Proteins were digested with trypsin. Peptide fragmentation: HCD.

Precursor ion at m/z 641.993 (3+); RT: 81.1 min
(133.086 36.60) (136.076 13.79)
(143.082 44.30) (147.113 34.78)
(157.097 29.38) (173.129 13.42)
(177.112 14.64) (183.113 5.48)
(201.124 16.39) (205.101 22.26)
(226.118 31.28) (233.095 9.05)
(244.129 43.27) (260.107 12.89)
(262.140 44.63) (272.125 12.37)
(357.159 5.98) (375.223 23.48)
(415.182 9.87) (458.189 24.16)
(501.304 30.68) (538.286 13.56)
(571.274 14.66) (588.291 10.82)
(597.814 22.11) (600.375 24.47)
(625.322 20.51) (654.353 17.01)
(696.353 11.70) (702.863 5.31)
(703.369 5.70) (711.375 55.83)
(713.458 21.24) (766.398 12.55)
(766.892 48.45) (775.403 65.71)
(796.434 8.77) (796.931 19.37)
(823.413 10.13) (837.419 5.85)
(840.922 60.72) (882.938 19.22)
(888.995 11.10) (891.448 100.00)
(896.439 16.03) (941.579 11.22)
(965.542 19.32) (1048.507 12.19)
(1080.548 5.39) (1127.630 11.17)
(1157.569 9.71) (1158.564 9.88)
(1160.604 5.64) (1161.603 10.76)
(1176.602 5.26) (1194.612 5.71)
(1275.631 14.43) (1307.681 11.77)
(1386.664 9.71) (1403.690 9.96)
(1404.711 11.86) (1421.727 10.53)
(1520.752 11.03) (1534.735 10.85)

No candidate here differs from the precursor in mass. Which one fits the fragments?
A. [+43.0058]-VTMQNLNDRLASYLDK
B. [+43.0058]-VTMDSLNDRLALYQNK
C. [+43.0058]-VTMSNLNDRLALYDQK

Choice A ([+43.0058]-VTMQNLNDRLASYLDK). Totals of matched b and y ions: 19 for A, 6 for B and 6 for C.

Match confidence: 0.99
Ion assignments:
136.076,Imm-Y
143.082,b1
147.113,y1
205.101,internal-TM-CO
226.118,b2-H2O
233.095,internal-TM
244.129,b2
260.107,internal-MQ
262.140,y2
357.159,b3-H2O
375.223,y3
538.286,y4
597.814,y10(2+)
625.322,y5
654.353,y11(2+)
696.353,y6
702.863,y12-NH3(2+)
703.369,y12-NH3(2+) 13C
711.375,y12(2+)
766.398,y13-H2O(2+)
766.892,y13-NH3(2+)
775.403,y13(2+)
823.413,b14-NH3(2+)
840.922,y14(2+)
882.938,y15-NH3(2+)
891.448,y15(2+)
965.542,y8
1176.602,y10-H2O
1194.612,y10
1307.681,y11
1386.664,b12
1404.711,y12-NH3
1421.727,y12